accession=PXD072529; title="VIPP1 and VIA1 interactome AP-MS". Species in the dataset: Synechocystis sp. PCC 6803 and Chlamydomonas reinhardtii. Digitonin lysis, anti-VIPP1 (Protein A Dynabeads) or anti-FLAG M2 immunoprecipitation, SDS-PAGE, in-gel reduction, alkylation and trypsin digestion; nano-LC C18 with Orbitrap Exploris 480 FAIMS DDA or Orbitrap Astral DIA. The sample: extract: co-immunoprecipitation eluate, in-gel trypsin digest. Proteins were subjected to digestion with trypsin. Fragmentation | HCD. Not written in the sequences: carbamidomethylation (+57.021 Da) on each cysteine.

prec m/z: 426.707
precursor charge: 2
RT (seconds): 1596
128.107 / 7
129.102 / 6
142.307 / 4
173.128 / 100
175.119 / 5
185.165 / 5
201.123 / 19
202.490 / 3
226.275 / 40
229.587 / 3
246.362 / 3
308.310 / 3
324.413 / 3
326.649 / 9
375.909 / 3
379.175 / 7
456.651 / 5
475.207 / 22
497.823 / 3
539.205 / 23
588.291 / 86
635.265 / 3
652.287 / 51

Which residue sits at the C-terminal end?
R, arginine.

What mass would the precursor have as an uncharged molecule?
A neutral mass of 851.399 Da follows from (m/z − 1.00728) × 2.

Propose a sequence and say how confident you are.
TVLCM[+15.9949]GR (prob. 0.98)

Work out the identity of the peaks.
{"173.128": "a2", "175.119": "y1", "201.123": "b2", "326.649": "y5++", "379.175": "y3", "475.207": "y4-CH4SO", "539.205": "y4", "588.291": "y5-CH4SO", "635.265": "y5-NH3", "652.287": "y5"}

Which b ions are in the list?
b2.

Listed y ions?
y1, y3, y4 and y5.

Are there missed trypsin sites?
No, none.